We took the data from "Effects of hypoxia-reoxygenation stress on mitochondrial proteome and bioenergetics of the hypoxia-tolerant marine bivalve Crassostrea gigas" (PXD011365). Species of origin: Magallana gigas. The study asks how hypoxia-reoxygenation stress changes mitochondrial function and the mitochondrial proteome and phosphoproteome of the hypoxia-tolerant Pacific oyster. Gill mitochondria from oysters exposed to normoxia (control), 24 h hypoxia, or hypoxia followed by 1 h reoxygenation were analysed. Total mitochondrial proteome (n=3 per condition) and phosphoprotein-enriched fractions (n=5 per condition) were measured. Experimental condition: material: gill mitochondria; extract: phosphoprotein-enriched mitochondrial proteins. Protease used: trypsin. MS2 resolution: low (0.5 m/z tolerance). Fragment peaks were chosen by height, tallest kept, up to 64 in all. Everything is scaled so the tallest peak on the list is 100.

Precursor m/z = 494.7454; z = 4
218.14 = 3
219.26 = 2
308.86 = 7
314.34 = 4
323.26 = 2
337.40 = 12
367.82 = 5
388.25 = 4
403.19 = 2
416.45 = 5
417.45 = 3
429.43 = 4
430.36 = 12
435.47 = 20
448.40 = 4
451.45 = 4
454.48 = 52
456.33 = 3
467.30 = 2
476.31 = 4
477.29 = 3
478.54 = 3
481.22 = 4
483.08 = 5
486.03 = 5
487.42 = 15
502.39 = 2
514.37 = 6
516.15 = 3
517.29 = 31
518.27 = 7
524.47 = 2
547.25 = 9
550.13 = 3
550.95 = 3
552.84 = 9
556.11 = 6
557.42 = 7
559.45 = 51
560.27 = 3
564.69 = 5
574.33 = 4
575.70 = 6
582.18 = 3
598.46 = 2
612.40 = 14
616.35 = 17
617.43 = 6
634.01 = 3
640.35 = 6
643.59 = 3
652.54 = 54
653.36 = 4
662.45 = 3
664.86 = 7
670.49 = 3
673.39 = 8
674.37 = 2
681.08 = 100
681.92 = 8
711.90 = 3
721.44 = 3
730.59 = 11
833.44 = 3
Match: KC[+57.0215]VEVGWDTLHDEFIK, probability 99%
Molecular formula: C89H134N22O27S
Bonds covered: 5 of 15
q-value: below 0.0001
Order not shown by the fragments: K1-V3, D8-K16
Assigned peaks: y11 2+ 681.08; y10 2+ 652.54; y11 3+ 454.48; y9 2+ 559.45; b4 517.29; y10 3+ 435.47; b5 616.35; y12 3+ or b8 2+ 487.42; b7 2+ 430.36; b6 2+ 337.40; y12 2+ 730.59; b6 673.39; b5 M+1 617.43; b3 388.25; b6 M+1 674.37